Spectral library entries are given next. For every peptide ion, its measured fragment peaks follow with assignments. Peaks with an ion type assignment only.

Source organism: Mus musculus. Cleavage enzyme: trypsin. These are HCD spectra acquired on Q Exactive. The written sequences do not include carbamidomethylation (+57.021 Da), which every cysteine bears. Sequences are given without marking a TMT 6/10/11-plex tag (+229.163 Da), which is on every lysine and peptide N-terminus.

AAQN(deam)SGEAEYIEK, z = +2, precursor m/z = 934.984
• x:136.08 | int:6 | label:immonium Y
• x:230.17 | int:100 | label:cleaved tag
• x:273.21 | int:22 | label:a1
• x:301.21 | int:38 | label:b1
• x:344.25 | int:11 | label:a2
• x:372.24 | int:34 | label:b2
• x:376.27 | int:50 | label:y1
• x:472.31 | int:11 | label:a3
• x:500.30 | int:33 | label:b3
• x:505.32 | int:31 | label:y2
• x:615.33 | int:90 | label:b4
• x:618.40 | int:18 | label:y3
• x:702.36 | int:7 | label:b5
• x:781.46 | int:21 | label:y4
• x:888.42 | int:13 | label:b7
• x:910.51 | int:9 | label:y5
• x:959.46 | int:9 | label:b8
• x:981.55 | int:13 | label:y6
• x:1088.50 | int:18 | label:b9
• x:1167.61 | int:9 | label:y8
• x:1251.57 | int:11 | label:b10
• x:1254.64 | int:49 | label:y9
• x:1364.65 | int:8 | label:b11
• x:1369.66 | int:16 | label:y10
• x:1493.69 | int:7 | label:b12
• x:1568.76 | int:8 | label:y12
P(correct): 0.99

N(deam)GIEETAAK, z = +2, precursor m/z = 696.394
• x:230.17 | int:86 | label:cleaved tag
• x:345.20 | int:100 | label:b1
• x:376.27 | int:34 | label:y1
• x:402.22 | int:6 | label:b2
• x:447.31 | int:17 | label:y2
• x:487.31 | int:6 | label:a3
• x:518.35 | int:11 | label:y3
• x:619.40 | int:11 | label:y4
• x:644.35 | int:7 | label:b4
• x:687.39 | int:7 | label:precursor-H2O++
• x:748.44 | int:8 | label:y5
• x:773.38 | int:10 | label:b5
• x:874.43 | int:6 | label:b6
• x:945.47 | int:8 | label:b7
• x:1016.51 | int:9 | label:b8
• x:1047.59 | int:50 | label:y8
P(correct): 0.99

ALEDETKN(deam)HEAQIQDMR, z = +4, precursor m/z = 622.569
• x:101.07 | int:15 | label:immonium Q
• x:102.06 | int:27 | label:immonium E
• x:104.05 | int:15 | label:immonium M
• x:110.07 | int:100 | label:immonium H
• x:158.09 | int:10 | label:y1-NH3
• x:175.12 | int:37 | label:y1
• x:230.17 | int:80 | label:cleaved tag
• x:301.21 | int:13 | label:b1
• x:306.16 | int:81 | label:y2
• x:499.93 | int:15 | label:b9+++
• x:542.95 | int:19 | label:b10+++
• x:549.24 | int:12 | label:y4
• x:566.63 | int:10 | label:b11+++
• x:658.36 | int:24 | label:b4
• x:662.33 | int:11 | label:y5
• x:680.87 | int:71 | label:b8++
• x:861.42 | int:21 | label:y7
P(correct): 0.95